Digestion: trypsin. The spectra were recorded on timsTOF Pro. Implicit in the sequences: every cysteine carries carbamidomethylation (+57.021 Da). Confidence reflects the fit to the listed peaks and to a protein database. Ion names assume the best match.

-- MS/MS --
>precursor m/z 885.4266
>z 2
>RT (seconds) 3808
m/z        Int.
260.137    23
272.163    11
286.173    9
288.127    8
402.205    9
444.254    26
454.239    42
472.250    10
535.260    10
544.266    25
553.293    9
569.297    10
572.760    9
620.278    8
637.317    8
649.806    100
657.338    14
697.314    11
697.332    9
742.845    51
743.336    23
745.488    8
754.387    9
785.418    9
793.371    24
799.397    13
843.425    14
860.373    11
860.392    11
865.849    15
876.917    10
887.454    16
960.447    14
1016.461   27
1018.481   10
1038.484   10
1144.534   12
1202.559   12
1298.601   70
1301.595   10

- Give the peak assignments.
  b3 286.173, y3-NH3 402.205, a4 444.254, b4-H2O 454.239, b4 472.250, b5 569.297, y9++ 572.760, y11++ 649.806, y5 697.332, y12++ 742.845, b7 754.387, y13++ 793.371, y6 860.392, precursor-NH3++ 876.917, y8 1016.461, y9 1144.534, y11 1298.601

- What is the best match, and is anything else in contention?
  ALTWPGQGVYYDFPR
P(correct): 99%

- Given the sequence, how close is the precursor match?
  By calculation the m/z is 885.4359, which means an error of -10.5 ppm.

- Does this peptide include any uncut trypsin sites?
  No missed cleavages.

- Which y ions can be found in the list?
  y5, y6, y8, y9, y11, y12 and y13.

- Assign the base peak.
  mz=649.806; ion=y11++; description=the last 11 residues (PGQGVYYDFPR), charge 2+